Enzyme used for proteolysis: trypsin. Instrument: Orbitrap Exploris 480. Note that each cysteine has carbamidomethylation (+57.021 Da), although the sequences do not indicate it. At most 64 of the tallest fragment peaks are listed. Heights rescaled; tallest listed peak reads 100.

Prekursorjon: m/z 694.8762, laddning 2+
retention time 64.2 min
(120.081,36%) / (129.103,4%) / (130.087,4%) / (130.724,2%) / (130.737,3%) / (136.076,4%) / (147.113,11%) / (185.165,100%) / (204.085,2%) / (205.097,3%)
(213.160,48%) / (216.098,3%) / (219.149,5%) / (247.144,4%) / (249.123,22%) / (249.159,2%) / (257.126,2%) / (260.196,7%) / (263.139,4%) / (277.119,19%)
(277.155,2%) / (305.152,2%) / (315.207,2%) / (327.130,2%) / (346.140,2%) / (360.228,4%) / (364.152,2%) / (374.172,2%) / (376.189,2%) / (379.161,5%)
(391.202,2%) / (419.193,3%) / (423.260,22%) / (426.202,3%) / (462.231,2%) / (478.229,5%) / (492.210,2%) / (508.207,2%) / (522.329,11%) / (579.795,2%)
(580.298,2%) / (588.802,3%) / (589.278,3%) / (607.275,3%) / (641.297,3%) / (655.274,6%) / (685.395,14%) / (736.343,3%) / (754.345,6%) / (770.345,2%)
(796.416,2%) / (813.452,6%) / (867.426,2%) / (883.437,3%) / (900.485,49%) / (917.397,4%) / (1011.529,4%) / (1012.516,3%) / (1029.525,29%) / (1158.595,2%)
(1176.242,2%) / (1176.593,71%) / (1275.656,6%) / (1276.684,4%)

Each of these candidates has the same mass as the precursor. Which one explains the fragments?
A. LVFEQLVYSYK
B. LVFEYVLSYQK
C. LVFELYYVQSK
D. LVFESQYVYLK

D. A count of matched b and y ions gives 8 for A, 8 for B, 8 for C and 14 for D.

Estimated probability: 99%
What each peak is: y1 = 147.11 | y2 = 260.20 | y3 = 423.26 | y4 = 522.33 | y5 = 685.40 | y6 = 813.45 | y7 = 900.49 | y8 = 1029.53 | y9 = 1176.59 | y9 2+ = 588.80 | y10 = 1275.66 | b2 = 213.16 | b3 = 360.23 | b7 = 867.43 | y1-H2O = 129.10 | y1-NH3 = 130.09 | y9-H2O 2+ = 579.80 | a2 = 185.17 | internal SQ = 216.10 | internal VF-CO = 219.15 | internal VF = 247.14 | internal FE-CO = 249.12 | internal YL-CO = 249.16 | internal YV = 263.14 | internal FE = 277.12 | internal YL = 277.16 | internal FES-H2O = 346.14 | internal FES = 364.15 | internal VFE = 376.19 | internal SQY = 379.16 | internal YVY = 426.20 | internal SQYV = 478.23 | internal FESQ = 492.21 | internal ESQY = 508.21 | immonium F = 120.08 | immonium Y = 136.08 | y9-H2O 2+ M+1 = 580.30